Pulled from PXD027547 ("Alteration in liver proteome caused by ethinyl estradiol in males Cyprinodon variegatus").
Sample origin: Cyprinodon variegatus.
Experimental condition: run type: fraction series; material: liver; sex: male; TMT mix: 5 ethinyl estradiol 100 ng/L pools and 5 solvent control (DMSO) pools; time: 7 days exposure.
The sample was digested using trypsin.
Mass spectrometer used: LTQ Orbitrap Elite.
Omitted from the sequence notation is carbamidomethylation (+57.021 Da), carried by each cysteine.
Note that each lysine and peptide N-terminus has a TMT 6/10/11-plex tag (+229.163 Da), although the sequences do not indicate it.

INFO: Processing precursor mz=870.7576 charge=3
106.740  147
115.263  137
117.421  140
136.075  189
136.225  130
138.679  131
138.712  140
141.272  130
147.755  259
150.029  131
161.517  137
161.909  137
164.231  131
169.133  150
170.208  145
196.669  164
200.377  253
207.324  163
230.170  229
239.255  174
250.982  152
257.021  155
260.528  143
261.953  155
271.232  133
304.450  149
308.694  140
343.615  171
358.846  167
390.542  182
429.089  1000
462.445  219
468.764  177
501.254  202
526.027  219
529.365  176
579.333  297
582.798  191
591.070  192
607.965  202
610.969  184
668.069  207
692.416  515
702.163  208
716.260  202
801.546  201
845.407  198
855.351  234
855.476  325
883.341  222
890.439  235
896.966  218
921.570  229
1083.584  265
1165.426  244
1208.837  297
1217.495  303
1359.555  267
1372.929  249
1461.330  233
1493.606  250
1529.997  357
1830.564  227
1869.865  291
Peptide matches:
* YSVLYIDNPVGTGFSFTDDDR (confidence 90%)
PTMs: only the fixed ones
Chemical formula: C115[13C]4H173N26[15N]O39
Calculated mass: 2609.2489 Da
Error: +0.8 ppm
Backbone bonds with an ion: 6 of 20
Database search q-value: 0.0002
Protein: Probable serine carboxypeptidase CPVL (A0A3Q2E5B4)
Residues: 153-173
Taxon: Cyprinodon variegatus
Measured neutral mass: 2609.251 Da
Order not fixed by the main ion series: Y1-V3, I6-D7, N8-V10, G11-F14, S15-R21
Labelled peaks:
- 692.416: b4
- 855.476: b5
- 1217.495: y11
- 579.333: b3
- 1083.584: b7
- 855.351: y7
- 230.170: whole tag
- 136.075: imm Y